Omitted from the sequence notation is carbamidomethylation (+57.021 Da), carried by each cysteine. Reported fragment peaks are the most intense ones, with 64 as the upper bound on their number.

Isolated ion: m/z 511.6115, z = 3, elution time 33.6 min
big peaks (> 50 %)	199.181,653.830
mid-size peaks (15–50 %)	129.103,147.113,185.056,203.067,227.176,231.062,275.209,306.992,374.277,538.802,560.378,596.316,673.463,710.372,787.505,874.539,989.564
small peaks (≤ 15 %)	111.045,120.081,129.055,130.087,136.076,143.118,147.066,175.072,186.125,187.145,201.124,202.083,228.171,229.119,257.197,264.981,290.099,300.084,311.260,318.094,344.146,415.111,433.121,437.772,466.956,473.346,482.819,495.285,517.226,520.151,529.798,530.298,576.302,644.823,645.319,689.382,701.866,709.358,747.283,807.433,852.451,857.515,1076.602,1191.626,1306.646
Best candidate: IIDDSDSNLSVVKK
Probability: 50%
Close rivals: ILDDSDSNLSVVKK (confidence 50%)
The I/L forms fit the peaks equally well.
Labelled peaks (best match): y1-H2O (129.103); y1-NH3 (130.087); y1 (147.113); int. DS-CO (175.072); int. DS-H2O (185.056); a2 (199.181); int. LS (201.124); int. SN (202.083); int. DS (203.067); b2 (227.176); int. VK (228.171); int. ID (229.119); int. DD (231.062); y2-H2O (257.197); y2 (275.209); int. SDS (290.099); int. DDS-H2O (300.084); int. DDS (318.094); int. IDD (344.146); y3 (374.277); int. DDSD (433.121); y8^2 (437.772); y4 (473.346); y9^2 (495.285); y10-H2O^2 (529.798); y10-H2O^2+i (530.298); y10^2 (538.802); y5 (560.378); y11^2 (596.316); y12-H2O^2 (644.823); y12-NH3^2 (645.319); y12^2 (653.830); y6 (673.463); y13^2 (710.372); y7 (787.505); y8-NH3 (857.515); y8 (874.539); y9 (989.564); y10 (1076.602); y11 (1191.626); y12 (1306.646)

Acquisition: The sample was obtained from Homo sapiens. The digesting enzyme was trypsin. Fragmentation: HCD.